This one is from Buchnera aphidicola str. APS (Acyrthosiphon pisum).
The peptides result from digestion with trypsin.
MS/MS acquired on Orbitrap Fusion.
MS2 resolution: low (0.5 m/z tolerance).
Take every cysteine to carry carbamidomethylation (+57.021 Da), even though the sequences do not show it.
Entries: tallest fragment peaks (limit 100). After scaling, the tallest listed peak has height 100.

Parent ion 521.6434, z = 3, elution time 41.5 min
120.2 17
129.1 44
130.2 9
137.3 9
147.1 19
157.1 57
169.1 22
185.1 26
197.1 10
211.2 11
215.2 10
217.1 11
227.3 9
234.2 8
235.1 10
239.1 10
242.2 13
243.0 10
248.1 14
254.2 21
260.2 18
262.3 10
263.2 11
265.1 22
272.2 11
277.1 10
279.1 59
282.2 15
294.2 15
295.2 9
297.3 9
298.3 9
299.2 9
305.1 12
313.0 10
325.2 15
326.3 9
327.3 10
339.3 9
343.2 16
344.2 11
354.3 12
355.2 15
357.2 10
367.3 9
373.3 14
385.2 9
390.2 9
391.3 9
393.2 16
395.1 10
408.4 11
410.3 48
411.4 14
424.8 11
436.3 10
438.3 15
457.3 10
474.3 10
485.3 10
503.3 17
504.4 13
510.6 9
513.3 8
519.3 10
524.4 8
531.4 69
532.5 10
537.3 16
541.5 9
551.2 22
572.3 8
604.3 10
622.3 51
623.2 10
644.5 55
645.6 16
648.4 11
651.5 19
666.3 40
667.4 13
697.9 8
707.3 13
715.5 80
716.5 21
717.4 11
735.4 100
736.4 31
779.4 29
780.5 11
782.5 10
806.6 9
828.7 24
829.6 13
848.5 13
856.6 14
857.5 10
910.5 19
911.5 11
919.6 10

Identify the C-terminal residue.
Lysine, K.

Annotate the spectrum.
y1 +K (147.1), y2 +I (260.2), y3 +I (373.3), y4 +T (474.3), y5 +G (531.4), y6 +I (644.5), y7 +A (715.5), b3^2 +SGK (137.3), b4 +Y (436.3), b5 +D (551.2), b6 +A (622.3), b7 +I (735.4), b8 +I (848.5), b8^2 (424.8), y1-H2O (129.1), y2-H2O (242.2), y5-H2O (513.3), b6-H2O (604.3), y5 M+1 (532.5), b6 M+1 (623.2), y6 M+1 (645.6), y7 M+1 (716.5), b7 M+1 (736.4)

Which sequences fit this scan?
SGKYDAIIAIGTIIK, 99%